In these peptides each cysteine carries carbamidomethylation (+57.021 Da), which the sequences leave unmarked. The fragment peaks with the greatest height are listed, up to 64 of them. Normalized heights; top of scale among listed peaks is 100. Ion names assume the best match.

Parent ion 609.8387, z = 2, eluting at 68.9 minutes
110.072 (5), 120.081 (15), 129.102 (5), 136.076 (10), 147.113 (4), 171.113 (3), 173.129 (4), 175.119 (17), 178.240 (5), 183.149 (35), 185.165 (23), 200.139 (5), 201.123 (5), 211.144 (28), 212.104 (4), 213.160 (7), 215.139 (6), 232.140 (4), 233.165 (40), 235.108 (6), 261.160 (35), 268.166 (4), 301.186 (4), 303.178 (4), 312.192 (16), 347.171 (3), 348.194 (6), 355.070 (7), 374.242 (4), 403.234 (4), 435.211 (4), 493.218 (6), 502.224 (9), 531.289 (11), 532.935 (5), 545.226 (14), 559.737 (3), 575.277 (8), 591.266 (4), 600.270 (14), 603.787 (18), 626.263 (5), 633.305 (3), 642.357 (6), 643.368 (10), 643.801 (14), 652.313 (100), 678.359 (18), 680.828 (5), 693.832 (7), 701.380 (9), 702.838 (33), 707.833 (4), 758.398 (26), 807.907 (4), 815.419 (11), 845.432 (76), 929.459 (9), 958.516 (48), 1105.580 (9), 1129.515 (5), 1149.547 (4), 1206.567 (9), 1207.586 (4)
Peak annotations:
y1	175.119
y2	232.140
y3	303.178
y7	701.380
y8	758.398
y9	845.432
y10	958.516
y11	1105.580
b2	261.160
b3	374.242
a2	233.165
int. GGP	212.104
int. FIS	348.194
F immonium	120.081
Possible identities:
  IFISGGPMLAGR: 99%
Mods: none | Calculated mass: 1217.6591 Da | Error: +3.1 ppm | Bonds covered: 8 of 11 | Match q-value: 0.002 | Termini: one end was not made by the enzyme | Residues the ladder does not order: G6-L9

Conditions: Taxon: Moorella thermoacetica ATCC 39073. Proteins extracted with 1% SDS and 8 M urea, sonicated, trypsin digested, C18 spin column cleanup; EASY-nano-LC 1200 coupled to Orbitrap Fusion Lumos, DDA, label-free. Recorded for this sample: strain: ATCC 39073. Proteolysis: trypsin. Data were collected with HCD fragmentation on Orbitrap Fusion Lumos.